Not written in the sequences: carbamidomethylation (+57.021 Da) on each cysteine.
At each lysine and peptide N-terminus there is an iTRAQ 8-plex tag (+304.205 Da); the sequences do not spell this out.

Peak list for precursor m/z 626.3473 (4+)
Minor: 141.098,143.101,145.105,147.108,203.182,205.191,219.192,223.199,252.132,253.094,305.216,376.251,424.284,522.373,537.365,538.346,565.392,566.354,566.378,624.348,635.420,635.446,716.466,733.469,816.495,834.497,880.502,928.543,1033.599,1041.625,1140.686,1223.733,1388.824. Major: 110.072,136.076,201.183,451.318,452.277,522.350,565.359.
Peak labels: 451.318 = y1, 522.350 = y2, 635.446 = y3, 452.277 = b1, 565.359 = b2, 733.469 = b4, 834.497 = b5, 1033.599 = b7, 816.495 = b5-18, 424.284 = a1, 537.365 = a2, 136.076 = imm(Y), 305.216 = intact tag, 566.354 = b2 iso1
Proposed sequence: FLPATAQVASQQGTYLAK (90%)
Modified residues: only the fixed ones | Formula: C100[13C]14H184N28[15N]2O32 | Monoisotopic mass: 2501.4103 Da | Precursor mass error: -20.1 ppm | Neutral mass: 2501.360 Da
Apparently also in the isolation window: AAIRPDIVTFVHDNISK/4 at m/z 626.85, with 538.346 = y2, 716.466 = b4, 880.502 = y5, 928.543 = b6, 1041.625 = b7, 1140.686 = b8, 1388.824 = b10

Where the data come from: The sample under study is from Arachis hypogaea. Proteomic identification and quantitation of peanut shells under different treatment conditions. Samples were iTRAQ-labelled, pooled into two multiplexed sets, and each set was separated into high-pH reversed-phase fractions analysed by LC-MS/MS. The sample: run type: fraction series; material: shell; extract: high-pH reversed-phase peptide fraction; itraq channels: mixed treatment conditions. Cleavage enzyme: trypsin. Measurements were performed with TripleTOF 5600 as the instrument.